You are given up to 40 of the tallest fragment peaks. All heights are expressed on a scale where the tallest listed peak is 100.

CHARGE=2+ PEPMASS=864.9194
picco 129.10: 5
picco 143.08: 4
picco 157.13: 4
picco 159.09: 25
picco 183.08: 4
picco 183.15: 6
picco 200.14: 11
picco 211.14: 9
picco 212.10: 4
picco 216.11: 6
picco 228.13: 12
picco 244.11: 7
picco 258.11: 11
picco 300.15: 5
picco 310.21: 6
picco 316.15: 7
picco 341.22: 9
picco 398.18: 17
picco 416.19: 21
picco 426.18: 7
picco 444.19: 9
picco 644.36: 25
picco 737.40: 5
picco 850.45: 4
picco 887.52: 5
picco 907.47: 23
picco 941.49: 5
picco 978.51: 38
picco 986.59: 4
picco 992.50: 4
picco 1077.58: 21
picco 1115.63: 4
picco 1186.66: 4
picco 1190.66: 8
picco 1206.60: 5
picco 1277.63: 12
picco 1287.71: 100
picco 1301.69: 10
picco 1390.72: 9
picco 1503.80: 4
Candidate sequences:
* C(pyrocam)LSHLLNSPGNFTASK | 35%
* KC(cam)SFRDLSVSLC(cam)EK | 20%
The fragments do not clearly separate these candidates.
Ions assigned (first sequence): y1-H2O at 129.10

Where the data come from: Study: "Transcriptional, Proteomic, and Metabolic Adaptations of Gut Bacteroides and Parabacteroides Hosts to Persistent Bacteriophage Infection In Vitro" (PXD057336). The protein sample was treated with trypsin for digestion. How were the spectra acquired? On Orbitrap Exploris 480, using HCD.